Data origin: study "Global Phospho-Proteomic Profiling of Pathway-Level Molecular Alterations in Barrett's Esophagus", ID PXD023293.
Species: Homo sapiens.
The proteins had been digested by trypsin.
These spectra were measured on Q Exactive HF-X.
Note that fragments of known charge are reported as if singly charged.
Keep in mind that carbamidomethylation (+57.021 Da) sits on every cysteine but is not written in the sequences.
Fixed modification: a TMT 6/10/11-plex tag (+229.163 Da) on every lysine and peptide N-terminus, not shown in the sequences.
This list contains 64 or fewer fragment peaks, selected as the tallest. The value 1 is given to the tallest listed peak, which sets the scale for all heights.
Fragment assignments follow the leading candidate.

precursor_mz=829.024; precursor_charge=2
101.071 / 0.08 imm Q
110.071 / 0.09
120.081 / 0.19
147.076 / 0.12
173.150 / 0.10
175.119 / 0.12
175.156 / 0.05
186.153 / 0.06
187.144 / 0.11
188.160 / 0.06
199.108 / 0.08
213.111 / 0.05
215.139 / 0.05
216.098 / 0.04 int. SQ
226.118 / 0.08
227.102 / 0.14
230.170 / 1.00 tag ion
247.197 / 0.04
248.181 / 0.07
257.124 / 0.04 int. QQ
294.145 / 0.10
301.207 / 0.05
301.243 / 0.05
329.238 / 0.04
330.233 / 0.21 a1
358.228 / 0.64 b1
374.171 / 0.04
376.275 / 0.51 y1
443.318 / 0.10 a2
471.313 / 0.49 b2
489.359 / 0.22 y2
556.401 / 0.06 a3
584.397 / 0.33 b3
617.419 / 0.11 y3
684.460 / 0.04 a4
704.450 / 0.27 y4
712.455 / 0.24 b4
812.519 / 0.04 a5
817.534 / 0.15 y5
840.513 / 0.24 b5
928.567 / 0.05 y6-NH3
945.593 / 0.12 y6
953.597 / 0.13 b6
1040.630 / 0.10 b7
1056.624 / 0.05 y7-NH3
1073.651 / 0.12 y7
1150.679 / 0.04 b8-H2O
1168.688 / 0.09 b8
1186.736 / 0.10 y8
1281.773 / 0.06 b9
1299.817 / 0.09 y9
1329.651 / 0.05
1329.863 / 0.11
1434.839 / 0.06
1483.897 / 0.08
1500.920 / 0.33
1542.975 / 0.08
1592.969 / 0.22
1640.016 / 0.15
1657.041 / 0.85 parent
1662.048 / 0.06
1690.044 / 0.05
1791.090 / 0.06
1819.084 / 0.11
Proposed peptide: QLLQQLSQIK 99%
Elemental formula: C69[13C]8H135N17[15N]2O20; Monoisotopic mass: 1656.0340 Da; Backbone bonds with an ion: 9 of 9; Observed mass: 1656.033 Da; Residues whose order the peaks leave open: none